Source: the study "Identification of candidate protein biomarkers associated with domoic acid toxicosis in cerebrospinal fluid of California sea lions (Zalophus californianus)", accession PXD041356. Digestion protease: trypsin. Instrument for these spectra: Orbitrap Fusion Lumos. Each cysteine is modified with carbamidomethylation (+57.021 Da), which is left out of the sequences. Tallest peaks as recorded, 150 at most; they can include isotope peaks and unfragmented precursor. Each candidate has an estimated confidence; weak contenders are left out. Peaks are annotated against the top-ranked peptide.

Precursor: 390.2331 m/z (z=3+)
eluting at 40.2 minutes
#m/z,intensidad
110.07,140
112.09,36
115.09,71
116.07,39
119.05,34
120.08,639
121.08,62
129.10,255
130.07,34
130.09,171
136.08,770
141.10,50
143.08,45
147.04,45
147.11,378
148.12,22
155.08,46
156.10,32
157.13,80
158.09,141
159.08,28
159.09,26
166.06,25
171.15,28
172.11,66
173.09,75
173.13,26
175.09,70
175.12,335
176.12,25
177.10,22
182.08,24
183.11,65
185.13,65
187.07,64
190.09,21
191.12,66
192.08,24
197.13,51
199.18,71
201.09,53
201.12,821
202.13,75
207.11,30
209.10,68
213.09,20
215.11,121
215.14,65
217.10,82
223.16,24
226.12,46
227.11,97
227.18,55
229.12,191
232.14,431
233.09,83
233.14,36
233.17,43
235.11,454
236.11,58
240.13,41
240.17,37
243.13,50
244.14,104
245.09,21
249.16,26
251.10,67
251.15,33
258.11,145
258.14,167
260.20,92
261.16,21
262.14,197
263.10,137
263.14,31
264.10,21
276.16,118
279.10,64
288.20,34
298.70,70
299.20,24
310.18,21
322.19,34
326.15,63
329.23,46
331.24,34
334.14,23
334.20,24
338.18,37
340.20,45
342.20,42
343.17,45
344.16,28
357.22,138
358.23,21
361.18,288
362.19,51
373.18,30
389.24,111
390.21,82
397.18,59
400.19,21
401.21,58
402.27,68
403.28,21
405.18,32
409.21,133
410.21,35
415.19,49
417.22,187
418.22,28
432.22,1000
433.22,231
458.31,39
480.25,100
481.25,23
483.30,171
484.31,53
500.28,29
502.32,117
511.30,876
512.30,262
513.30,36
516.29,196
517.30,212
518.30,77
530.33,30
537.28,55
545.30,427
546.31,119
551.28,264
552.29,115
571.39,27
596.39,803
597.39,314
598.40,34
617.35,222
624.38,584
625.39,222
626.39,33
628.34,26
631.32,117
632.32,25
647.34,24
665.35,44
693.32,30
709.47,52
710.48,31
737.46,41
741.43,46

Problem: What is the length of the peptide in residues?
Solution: It has 11 residues.

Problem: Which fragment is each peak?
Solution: {"175.12": "y1 +R", "232.14": "y2 +G", "361.18": "y3 +E", "432.22": "y4 +A", "545.30": "y5 +I", "244.14": "b2 +SR", "357.22": "b3 +L", "511.30": "b5 +PG", "624.38": "b6 +I", "737.46": "b7 +I", "158.09": "y1-NH3", "215.11": "y2-NH3", "343.17": "y3-H2O", "344.16": "y3-NH3", "415.19": "y4-NH3", "227.11": "b2-NH3", "340.20": "b3-NH3", "329.23": "a3", "483.30": "a5", "596.39": "a6", "709.47": "a7", "258.11": "internal-AEG", "112.09": "imm R-NH3", "176.12": "y1 isotope", "233.14": "y2 isotope", "358.23": "b3 isotope", "362.19": "y3 isotope", "433.22": "y4 isotope", "484.31": "a5 isotope", "512.30": "b5 isotope", "513.30": "b5 2nd isotope", "546.31": "y5 isotope", "597.39": "a6 isotope", "598.40": "a6 2nd isotope", "625.39": "b6 isotope", "626.39": "b6 2nd isotope", "710.48": "a7 isotope"}

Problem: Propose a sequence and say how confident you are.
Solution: SRLPGIIAEGR [99%]

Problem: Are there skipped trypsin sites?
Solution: 1 in total, after R2.

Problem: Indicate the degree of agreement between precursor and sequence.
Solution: Computed m/z 390.2314, giving +4.3 ppm error.

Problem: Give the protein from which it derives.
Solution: Antithrombin-III (SERPINC1, A0A6J2EUB4), residues 382 to 392.